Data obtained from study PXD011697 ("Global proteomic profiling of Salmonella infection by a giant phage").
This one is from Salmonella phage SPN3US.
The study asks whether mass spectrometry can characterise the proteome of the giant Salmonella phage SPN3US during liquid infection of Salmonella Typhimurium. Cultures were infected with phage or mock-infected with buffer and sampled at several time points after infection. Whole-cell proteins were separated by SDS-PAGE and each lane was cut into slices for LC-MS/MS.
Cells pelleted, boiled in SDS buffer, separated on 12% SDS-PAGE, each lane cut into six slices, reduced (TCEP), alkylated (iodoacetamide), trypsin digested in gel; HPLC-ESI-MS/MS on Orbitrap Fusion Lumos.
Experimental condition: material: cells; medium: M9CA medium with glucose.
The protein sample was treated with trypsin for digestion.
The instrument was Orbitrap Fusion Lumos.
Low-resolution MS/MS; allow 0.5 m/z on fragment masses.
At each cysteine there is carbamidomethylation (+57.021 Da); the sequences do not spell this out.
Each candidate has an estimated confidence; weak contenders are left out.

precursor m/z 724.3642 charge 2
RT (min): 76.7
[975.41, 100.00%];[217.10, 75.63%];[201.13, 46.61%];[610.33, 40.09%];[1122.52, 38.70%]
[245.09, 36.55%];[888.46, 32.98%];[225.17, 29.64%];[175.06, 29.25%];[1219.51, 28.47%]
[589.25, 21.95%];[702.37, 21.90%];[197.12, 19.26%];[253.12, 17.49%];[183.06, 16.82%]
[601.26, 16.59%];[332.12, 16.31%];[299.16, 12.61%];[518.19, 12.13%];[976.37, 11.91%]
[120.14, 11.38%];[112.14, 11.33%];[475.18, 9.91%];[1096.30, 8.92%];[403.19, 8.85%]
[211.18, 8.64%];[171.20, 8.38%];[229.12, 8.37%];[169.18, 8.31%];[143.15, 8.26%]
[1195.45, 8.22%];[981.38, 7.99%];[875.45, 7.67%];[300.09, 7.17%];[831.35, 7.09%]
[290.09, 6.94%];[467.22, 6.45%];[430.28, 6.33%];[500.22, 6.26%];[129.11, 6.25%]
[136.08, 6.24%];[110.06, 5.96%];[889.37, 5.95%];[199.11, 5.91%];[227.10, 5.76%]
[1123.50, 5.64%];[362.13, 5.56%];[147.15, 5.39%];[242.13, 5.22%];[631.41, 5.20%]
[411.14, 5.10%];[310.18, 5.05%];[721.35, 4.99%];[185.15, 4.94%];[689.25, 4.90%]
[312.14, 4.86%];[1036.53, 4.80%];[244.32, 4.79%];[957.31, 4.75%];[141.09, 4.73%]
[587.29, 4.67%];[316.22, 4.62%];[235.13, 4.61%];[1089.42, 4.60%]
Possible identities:
1) EVPFSGEIWIDR (confidence 99%)
PTMs: none
Elemental formula: C67H98N16O20
Calculated monoisotopic mass: 1446.7143 Da
Mass error: -0.3 ppm
Bond coverage: 9 of 11
Observed mass: 1446.714 Da
Ion assignments: 975.41 is y(8) | 201.13 is a(2) | 610.33 is y(10)++ | 1122.52 is y(9) | 888.46 is y(7) | 175.06 is y(1) | 1219.51 is y(10) | 589.25 is y(4) | 702.37 is y(5) | 601.26 is y(10)-H2O++ | 976.37 is y(8) 13C | 120.14 is F immonium | 403.19 is y(3) | 211.18 is b(2)-H2O | 229.12 is b(2) | 290.09 is y(2) | 889.37 is y(7) 13C | 1123.50 is y(9) 13C